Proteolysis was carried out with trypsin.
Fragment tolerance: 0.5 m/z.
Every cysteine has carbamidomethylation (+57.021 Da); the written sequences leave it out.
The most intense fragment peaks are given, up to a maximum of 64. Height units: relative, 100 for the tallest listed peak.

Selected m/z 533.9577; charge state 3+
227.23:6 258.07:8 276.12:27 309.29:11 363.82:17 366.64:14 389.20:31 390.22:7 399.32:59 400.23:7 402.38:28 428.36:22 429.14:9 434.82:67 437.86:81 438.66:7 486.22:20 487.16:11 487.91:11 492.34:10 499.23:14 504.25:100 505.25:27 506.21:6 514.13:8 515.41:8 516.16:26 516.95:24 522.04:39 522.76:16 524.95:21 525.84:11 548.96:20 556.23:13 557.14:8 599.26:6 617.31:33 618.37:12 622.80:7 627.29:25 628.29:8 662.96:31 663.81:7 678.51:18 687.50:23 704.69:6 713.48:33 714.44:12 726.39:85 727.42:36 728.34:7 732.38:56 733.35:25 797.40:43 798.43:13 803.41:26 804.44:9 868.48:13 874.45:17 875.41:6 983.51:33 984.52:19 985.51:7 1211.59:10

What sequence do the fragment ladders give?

The precursor sits at m/z 533.9577 with charge 3+, so the neutral mass is 1598.851 Da.

y ladder, starting at 19.018 for water plus a proton, read from the C-terminus:
y2 276.12: +257.10 = a gap (could be A + W, or C(+57.02) + P, or E + K/Q, or R + T, in either order)
y3 389.20: +113.08 = L/I
y4 504.25: +115.05 = D
y5 617.31: +113.06 = L/I
y6 732.38: +115.07 = D
y7 803.41: +71.03 = A
y8 874.45: +71.04 = A
Gap from the last y ion to MH+: 725.41 = a gap, not read here

From a start of one proton (1.007), the b ions read from the N-terminal end:
b2 227.23: +226.22 = a gap (could be E + P, or L/I + L/I, in either order)
b? 556.23: +329.00 = a gap, not read here
b? 627.29: +71.06 = A
b? 726.39: +99.10 = V
b? 797.40: +71.01 = A
b? 868.48: +71.08 = A
b? 983.51: +115.03 = D
b? 1211.59: +228.08 = a gap (could be D + L/I, or E + V, or M + P, or N + N, in either order)
Last b ion to whole peptide (MH+, less water): 370.26 = a gap, not read here

Together the steps give (226.22 Da)(329.00 Da)AVAADLDL(257.10 Da), with each open stretch written as its mass. Each L may be isoleucine.

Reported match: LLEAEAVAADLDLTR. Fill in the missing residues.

226.22: LL, 226.168 by calculation
329.00: EAE, 329.122 by calculation
257.10: TR, 257.149 by calculation
Whole peptide: calculated 1598.852 Da, measured 1598.851.

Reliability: 99%
Peak assignments:
- 276.12: y2 +TR
- 389.20: y3 +L
- 504.25: y4 +D
- 617.31: y5 +L
- 309.29: y5^2
- 732.38: y6 +D
- 366.64: y6^2
- 803.41: y7 +A
- 402.38: y7^2
- 874.45: y8 +A
- 437.86: y8^2
- 522.76: y10^2 +AV
- 622.80: y12^2 +AE
- 687.50: y13^2 +E
- 227.23: b2 +LL
- 556.23: b5 +EAE
- 627.29: b6 +A
- 726.39: b7 +V
- 363.82: b7^2
- 797.40: b8 +A
- 399.32: b8^2
- 868.48: b9 +A
- 434.82: b9^2
- 983.51: b10 +D
- 492.34: b10^2
- 548.96: b11^2 +L
- 1211.59: b12 +D
- 662.96: b13^2 +L
- 713.48: b14^2 +T
- 258.07: y2-H2O
- 486.22: y4-H2O
- 678.51: y13-H2O^2
- 505.25: y4 13C
- 618.37: y5 13C
- 628.29: b6 13C
- 727.42: b7 13C
- 733.35: y6 13C
- 798.43: b8 13C
- 804.44: y7 13C
- 875.41: y8 13C
- 984.52: b10 13C